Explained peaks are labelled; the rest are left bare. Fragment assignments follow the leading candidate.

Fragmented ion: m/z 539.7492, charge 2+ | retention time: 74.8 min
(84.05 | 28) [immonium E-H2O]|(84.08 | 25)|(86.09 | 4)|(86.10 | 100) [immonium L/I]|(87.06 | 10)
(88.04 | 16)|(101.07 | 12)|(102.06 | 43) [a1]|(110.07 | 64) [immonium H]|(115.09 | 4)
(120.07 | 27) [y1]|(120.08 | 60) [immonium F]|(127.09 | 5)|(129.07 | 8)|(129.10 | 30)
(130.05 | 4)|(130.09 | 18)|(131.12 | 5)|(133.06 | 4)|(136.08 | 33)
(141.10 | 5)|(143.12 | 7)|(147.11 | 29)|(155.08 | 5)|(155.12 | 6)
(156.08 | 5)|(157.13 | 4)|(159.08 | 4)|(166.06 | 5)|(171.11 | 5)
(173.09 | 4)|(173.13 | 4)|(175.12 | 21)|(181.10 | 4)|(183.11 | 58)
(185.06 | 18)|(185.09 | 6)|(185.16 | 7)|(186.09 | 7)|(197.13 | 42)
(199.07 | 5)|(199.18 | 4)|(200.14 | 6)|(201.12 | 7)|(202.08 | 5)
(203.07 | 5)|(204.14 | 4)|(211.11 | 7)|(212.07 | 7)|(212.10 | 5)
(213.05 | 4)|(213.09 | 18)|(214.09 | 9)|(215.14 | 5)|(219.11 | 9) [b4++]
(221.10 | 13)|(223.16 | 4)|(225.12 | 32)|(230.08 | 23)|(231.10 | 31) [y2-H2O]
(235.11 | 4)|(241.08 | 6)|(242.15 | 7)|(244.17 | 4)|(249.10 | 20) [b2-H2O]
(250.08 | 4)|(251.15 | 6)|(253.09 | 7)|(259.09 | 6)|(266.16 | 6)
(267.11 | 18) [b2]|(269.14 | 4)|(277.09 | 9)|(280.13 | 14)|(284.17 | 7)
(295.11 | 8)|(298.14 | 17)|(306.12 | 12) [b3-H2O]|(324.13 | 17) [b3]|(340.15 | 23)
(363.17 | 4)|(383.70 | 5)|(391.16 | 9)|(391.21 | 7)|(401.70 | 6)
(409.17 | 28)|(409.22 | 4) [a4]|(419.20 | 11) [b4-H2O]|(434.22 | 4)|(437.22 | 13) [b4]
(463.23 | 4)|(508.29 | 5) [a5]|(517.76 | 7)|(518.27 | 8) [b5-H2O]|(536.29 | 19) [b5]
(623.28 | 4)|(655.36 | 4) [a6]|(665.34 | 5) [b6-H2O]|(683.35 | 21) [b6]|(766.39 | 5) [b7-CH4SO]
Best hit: EHGLVFM[+15.9949]ET
Assignment confidence: near certain
Next best: none close
Modified residues: oxidation on M7 | Elemental formula: C47H71N11O16S | Share of listed intensity explained: 40% | Cleavages seen: 6 of 8 | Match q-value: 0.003 | Protein: Ras-related protein Rab-2 (unc-108, A0A2C9C2Y0) | Position in protein: 149-157 | Measured neutral mass: 1077.484 Da

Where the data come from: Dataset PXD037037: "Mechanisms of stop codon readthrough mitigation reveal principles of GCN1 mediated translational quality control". The study covers Caenorhabditis elegans and Homo sapiens. Worm lysates were used for GFP-Trap or UV-crosslinked biotinylated-probe mRNA pull-down. Bound proteins were digested on-bead with the iST kit (trypsin) and measured label-free on a Q Exactive HF. enzyme=trypsin. Note that the data were acquired on Q Exactive HF with HCD fragmentation.